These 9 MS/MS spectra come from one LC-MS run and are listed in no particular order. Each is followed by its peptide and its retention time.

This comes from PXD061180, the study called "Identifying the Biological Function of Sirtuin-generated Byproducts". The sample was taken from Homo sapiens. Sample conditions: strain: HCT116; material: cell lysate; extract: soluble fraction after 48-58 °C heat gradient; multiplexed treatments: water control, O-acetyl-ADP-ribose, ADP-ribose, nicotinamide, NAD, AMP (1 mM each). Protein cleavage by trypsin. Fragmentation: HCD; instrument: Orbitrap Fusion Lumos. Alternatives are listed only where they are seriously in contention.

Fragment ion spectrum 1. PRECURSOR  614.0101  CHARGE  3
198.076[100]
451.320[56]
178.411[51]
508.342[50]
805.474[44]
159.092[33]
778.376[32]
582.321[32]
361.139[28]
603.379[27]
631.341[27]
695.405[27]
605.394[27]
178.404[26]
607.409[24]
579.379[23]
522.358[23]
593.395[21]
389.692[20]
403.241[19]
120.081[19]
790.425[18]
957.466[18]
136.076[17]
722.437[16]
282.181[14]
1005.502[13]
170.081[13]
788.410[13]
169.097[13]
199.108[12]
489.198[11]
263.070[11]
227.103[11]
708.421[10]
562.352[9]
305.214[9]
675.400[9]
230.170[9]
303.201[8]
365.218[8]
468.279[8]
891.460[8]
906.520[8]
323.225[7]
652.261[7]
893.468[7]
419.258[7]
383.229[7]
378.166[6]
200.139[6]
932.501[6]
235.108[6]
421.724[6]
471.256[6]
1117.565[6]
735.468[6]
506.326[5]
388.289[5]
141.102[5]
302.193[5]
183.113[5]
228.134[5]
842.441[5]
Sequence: [TMTpro]-YYM[Oxidation]LNIEAAK[TMTpro]
Conf.: 99%
Lower-ranked matches: none found
Interpreted peaks:
451.320: y1
522.358: y2
593.395: y3
722.437: y4
468.279: b1
631.341: b2
778.376: b3
891.460: b4
1005.502: b5
136.076: Y immonium
305.214: cleaved tag
Likely also present: [TMTpro]-NYIM[Oxidation]DFQVGK[TMTpro]/3 at m/z 613.67, with y2 508.342, b2 582.321, y3 607.409, b3 695.405, y4 735.468, b4 842.441, b5 957.466
tR = 48.1 min

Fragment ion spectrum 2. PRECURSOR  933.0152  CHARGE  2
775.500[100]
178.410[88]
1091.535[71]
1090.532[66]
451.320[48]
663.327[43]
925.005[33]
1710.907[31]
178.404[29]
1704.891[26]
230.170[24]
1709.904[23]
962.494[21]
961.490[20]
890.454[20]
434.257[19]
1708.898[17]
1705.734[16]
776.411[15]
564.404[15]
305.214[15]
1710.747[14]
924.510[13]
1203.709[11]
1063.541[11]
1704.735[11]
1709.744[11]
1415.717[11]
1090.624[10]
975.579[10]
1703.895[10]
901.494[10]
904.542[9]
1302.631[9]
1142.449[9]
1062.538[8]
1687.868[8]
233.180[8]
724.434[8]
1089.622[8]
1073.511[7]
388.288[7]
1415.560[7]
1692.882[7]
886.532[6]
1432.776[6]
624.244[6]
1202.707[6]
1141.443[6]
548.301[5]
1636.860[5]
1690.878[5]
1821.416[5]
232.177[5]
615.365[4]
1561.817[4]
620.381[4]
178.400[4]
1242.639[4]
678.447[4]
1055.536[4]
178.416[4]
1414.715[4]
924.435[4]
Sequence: [TMTpro]-ENDLNAEPNLK[TMTpro]
Conf.: 99%
Lower-ranked matches: none found
Interpreted peaks:
451.320: y1
564.404: y2
678.447: y3
775.500: y4
904.542: y5
975.579: y6
1089.622: y7
1202.707: y8
434.257: b1
548.301: b2
663.327: b3
776.411: b4
890.454: b5
961.490: b6
1090.532: b7
1414.715: b10
886.532: y5-H2O
1073.511: b7-NH3
1062.538: a7
924.510: parent-NH3++
305.214: cleaved tag
962.494: b6 isotope
1063.541: a7 isotope
1091.535: b7 isotope
tR = 24.1 min

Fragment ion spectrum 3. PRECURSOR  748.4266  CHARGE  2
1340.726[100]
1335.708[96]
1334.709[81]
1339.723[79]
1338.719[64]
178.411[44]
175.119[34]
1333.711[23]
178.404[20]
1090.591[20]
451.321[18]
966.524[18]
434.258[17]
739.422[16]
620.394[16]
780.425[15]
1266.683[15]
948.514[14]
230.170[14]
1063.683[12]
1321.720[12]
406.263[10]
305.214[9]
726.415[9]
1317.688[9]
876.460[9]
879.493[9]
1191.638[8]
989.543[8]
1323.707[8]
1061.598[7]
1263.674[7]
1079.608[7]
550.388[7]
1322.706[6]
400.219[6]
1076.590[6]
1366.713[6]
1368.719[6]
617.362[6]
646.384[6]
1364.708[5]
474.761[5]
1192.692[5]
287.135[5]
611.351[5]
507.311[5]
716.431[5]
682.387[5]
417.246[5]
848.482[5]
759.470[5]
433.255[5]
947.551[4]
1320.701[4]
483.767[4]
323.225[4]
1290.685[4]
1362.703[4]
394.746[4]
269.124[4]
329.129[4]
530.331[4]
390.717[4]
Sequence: [TMTpro]-TTLC[Carbamidomethyl]VSILER
Conf.: 99%
Lower-ranked matches: none found
Interpreted peaks:
175.119: y1
417.246: y3
530.331: y4
617.362: y5
716.431: y6
876.460: y7
989.543: y8
1090.591: y9
406.263: b1
507.311: b2
620.394: b3
780.425: b4
879.493: b5
966.524: b6
1079.608: b7
1192.692: b8
287.135: y2-NH3
400.219: y3-NH3
948.514: b6-H2O
1061.598: b7-H2O
739.422: parent-H2O++
305.214: cleaved tag
tR = 52.0 min

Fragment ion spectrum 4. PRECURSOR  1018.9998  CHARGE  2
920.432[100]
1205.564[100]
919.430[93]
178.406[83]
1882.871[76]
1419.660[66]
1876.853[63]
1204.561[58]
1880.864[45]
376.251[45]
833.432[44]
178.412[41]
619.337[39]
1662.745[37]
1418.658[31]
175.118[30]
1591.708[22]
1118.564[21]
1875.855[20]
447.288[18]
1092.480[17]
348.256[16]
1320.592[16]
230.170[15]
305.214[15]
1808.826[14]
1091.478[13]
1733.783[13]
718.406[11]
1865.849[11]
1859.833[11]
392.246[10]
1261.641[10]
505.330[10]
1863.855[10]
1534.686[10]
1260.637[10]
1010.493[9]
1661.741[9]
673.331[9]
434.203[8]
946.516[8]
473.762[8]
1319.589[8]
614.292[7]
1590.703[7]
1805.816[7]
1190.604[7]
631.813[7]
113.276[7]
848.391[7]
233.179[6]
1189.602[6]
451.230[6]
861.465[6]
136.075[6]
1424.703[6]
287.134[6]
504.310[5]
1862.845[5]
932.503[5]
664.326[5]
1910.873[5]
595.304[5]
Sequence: [TMTpro]-AAGDVDIGDAAYYFER
Conf.: 99%
Lower-ranked matches: none found
Interpreted peaks:
175.118: y1
451.230: y3
614.292: y4
848.391: y6
919.430: y7
1091.478: y9
1204.561: y10
1319.589: y11
1418.658: y12
1590.703: y14
1661.741: y15
376.251: b1
447.288: b2
504.310: b3
619.337: b4
718.406: b5
833.432: b6
946.516: b7
1118.564: b9
1189.602: b10
1260.637: b11
287.134: y2-NH3
434.203: y3-NH3
348.256: a1
136.075: Y immonium
305.214: cleaved tag
920.432: y7 isotope
1092.480: y9 isotope
1190.604: b10 isotope
1261.641: b11 isotope
tR = 63.2 min

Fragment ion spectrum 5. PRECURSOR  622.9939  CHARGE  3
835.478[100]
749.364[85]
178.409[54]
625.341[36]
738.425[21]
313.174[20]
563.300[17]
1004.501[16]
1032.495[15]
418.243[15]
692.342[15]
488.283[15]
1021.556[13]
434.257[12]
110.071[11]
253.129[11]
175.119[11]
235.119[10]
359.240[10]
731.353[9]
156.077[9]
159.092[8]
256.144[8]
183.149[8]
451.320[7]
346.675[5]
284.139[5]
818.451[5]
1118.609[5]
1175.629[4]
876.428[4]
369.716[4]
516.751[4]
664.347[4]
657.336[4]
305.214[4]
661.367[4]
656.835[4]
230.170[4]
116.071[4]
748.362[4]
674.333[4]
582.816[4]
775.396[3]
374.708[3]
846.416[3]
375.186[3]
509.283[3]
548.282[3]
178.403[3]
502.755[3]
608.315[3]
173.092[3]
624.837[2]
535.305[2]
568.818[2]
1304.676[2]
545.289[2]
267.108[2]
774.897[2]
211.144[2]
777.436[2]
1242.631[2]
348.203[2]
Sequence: [TMTpro]-EEEGPWPLHEALR
Conf.: 99%
Lower-ranked matches: none found
Interpreted peaks:
175.119: y1
359.240: y3
488.283: y4
625.341: y5
313.174: y5++
738.425: y6
369.716: y6++
835.478: y7
418.243: y7++
1021.556: y8
1118.609: y9
1175.629: y10
1304.676: y11
434.257: b1
563.300: b2
692.342: b3
749.364: b4
846.416: b5
1032.495: b6
1242.631: b8
608.315: y5-NH3
818.451: y7-NH3
545.289: b2-H2O
674.333: b3-H2O
731.353: b4-H2O
535.305: a2
664.347: a3
1004.501: a6
183.149: internal-PL-CO
211.144: internal-PL
256.144: internal-PW-CO
267.108: internal-HE
284.139: internal-PW
348.203: internal-PLH
548.282: internal-PLHEA
661.367: internal-PLHEAL
110.071: H immonium
159.092: W immonium
305.214: cleaved tag
tR = 34.3 min

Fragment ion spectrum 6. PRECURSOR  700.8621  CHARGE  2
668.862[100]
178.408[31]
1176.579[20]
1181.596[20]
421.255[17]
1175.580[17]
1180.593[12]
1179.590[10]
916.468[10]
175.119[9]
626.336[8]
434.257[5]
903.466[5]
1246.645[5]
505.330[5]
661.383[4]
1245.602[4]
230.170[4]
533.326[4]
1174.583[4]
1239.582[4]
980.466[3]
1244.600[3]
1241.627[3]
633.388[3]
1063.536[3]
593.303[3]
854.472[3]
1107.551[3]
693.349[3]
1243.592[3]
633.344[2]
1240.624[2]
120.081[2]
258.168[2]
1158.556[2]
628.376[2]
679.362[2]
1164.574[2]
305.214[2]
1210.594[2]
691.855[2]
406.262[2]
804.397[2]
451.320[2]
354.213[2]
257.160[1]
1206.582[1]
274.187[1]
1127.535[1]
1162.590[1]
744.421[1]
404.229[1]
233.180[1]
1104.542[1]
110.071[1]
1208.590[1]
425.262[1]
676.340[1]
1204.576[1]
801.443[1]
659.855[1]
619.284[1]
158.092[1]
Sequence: [TMTpro]-EVQM[Oxidation]GDFVR
Conf.: 99%
Lower-ranked matches: none found
Interpreted peaks:
175.119: y1
274.187: y2
421.255: y3
593.303: y5
434.257: b1
533.326: b2
661.383: b3
980.466: b6
1127.535: b7
158.092: y1-NH3
257.160: y2-NH3
404.229: y3-NH3
676.340: y6-CH4SO
804.397: y7-CH4SO
903.466: y8-CH4SO
744.421: b4-CH4SO
801.443: b5-CH4SO
916.468: b6-CH4SO
1063.536: b7-CH4SO
1208.590: b8-H2O
406.262: a1
505.330: a2
633.388: a3
668.862: parent-CH4SO++
691.855: parent-H2O++
120.081: F immonium
305.214: cleaved tag
tR = 14.9 min

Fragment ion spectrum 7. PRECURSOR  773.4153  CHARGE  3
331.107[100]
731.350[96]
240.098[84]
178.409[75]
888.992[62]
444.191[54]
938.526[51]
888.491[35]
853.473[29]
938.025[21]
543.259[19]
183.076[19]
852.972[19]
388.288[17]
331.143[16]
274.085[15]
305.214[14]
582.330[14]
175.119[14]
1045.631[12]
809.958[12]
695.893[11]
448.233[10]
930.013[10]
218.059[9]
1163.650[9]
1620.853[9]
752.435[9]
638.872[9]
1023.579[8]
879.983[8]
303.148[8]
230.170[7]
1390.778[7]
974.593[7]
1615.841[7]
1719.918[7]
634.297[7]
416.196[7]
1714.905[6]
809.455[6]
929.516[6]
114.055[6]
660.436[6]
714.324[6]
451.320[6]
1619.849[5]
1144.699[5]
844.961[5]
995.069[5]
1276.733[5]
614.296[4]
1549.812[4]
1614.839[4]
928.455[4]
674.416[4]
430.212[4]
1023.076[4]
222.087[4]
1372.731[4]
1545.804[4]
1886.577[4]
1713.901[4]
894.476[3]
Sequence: [Acetyl]-AC[Carbamidomethyl]GLVASNLNLK[TMTpro]PGEC[Carbamidomethyl]LR
Conf.: 99%
Lower-ranked matches: none found
Interpreted peaks:
175.119: y1
448.233: y3
634.297: y5
731.350: y6
1163.650: y7
582.330: y7++
1276.733: y8
638.872: y8++
1390.778: y9
695.893: y9++
752.435: y10++
809.455: y11++
852.972: y12++
888.491: y13++
938.025: y14++
1023.076: y16++
114.055: b1
274.085: b2
331.107: b3
444.191: b4
543.259: b5
614.296: b6
928.455: b9
714.324: y6-NH3
879.983: y13-NH3++
929.516: y14-NH3++
416.196: a4
218.059: internal-C[Carbamidomethyl]G
331.143: internal-C[Carbamidomethyl]GL
430.212: internal-C[Carbamidomethyl]GLV
660.436: internal-NLK[TMTpro]
305.214: cleaved tag
809.958: y11++ isotope
853.473: y12++ isotope
888.992: y13++ isotope
930.013: y14-NH3++ isotope
1023.579: y16++ isotope
tR = 64.3 min

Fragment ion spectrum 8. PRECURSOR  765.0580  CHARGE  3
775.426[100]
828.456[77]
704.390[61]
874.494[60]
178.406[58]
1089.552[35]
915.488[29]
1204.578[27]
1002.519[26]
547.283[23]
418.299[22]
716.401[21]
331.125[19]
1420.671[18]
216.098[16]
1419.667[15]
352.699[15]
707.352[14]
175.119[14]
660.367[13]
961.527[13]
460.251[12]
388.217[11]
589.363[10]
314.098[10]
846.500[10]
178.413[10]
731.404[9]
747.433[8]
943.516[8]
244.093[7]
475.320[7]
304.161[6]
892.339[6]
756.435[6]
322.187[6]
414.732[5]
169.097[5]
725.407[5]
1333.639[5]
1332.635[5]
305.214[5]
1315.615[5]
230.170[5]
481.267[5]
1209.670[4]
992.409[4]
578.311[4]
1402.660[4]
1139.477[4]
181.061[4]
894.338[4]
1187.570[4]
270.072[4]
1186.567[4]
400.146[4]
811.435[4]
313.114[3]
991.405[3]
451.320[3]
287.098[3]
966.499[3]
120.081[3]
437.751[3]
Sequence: [TMTpro]-LGNDAVSQDSSSPALSGVER
Conf.: 99%
Lower-ranked matches: none found
Interpreted peaks:
175.119: y1
304.161: y2
460.251: y4
547.283: y5
660.367: y6
731.404: y7
828.456: y8
414.732: y8++
915.488: y9
1002.519: y10
1089.552: y11
1204.578: y12
1332.635: y13
1419.667: y14
418.299: b1
475.320: b2
589.363: b3
704.390: b4
775.426: b5
874.494: b6
961.527: b7
811.435: y8-NH3
1186.567: y12-H2O
1315.615: y13-NH3
943.516: b7-H2O
747.433: a5
846.500: a6
169.097: internal-PA
216.098: internal-SQ
244.093: internal-QD
287.098: internal-GND
313.114: internal-SQD-H2O
331.125: internal-SQD
305.214: cleaved tag
1187.570: y12-H2O isotope
1333.639: y13 isotope
1420.671: y14 isotope
tR = 26.5 min

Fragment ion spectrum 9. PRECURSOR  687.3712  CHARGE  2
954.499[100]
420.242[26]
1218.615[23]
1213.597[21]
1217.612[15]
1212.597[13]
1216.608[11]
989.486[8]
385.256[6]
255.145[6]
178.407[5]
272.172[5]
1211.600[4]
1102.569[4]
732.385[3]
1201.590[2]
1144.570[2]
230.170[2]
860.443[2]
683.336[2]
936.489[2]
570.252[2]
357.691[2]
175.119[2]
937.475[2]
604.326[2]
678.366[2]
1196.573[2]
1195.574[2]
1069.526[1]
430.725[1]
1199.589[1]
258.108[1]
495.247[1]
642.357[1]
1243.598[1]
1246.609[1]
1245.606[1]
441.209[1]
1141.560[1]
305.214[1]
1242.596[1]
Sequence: [TMTpro]-DPSQQELPR
Conf.: 99%
Lower-ranked matches: none found
Interpreted peaks:
175.119: y1
272.172: y2
385.256: y3
642.357: y5
954.499: y8
420.242: b1
604.326: b3
732.385: b4
860.443: b5
989.486: b6
1102.569: b7
255.145: y2-NH3
936.489: y8-H2O
937.475: y8-NH3
678.366: parent-H2O++
258.108: internal-QE
441.209: internal-PSQQ
570.252: internal-PSQQE
683.336: internal-PSQQEL
305.214: cleaved tag
tR = 11.2 min